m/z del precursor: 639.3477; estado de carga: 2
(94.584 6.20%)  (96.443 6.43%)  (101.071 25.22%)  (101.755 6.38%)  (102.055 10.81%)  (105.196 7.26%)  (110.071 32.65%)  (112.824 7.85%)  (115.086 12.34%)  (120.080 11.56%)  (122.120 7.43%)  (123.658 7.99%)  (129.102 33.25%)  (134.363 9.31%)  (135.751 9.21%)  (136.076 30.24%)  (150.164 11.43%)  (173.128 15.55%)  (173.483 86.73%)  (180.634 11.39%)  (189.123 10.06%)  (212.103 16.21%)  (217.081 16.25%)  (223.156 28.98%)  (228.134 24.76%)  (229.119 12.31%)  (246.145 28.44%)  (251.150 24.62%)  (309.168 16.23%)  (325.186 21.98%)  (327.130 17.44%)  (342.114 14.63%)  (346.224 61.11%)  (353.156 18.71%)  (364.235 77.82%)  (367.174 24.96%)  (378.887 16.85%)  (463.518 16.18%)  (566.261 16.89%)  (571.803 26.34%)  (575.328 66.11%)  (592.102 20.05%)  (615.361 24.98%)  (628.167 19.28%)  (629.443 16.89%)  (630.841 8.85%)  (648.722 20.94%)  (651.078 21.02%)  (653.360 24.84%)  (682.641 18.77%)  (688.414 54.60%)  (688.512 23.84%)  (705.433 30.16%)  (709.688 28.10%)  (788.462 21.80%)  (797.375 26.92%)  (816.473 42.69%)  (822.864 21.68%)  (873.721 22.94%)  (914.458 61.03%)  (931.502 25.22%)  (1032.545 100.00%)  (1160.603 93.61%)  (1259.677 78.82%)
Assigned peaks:
246.15,y2
914.46,y8
251.15,b2
364.24,b3
575.33,b5
688.41,b6
816.47,b7
931.50,b8
1032.55,b9
1160.60,b10
228.13,y2-18
229.12,y2-17
346.22,b3-18
571.80,b10-18(2+)
223.16,a2
212.10,int(PN)
217.08,int(DT)
325.19,int(IPN)
101.07,imm. Q
110.07,imm. H
Best hit: HIIPNIQDTQV
Confidence in the match: very high, 99%
Also possible: none
Calculated monoisotopic mass: 1276.6776 Da | Precursor error: +2.6 ppm | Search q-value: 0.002 | Protein match: Neurobeachin (NBEA, Q8NFP9) | Location: 1166-1176 | Organism: Homo sapiens | Neutral mass: 1276.681 Da | Order not fixed by the main ion series: H1-I2, P4-N5

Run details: Sample species: Homo sapiens. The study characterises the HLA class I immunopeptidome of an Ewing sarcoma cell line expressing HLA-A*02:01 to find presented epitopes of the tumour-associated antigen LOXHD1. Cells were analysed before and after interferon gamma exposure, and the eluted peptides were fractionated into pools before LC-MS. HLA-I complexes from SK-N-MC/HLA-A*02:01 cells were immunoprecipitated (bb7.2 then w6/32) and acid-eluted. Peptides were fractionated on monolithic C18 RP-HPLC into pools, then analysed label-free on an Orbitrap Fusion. Protease: none. Tandem mass spectra were obtained on Orbitrap Fusion.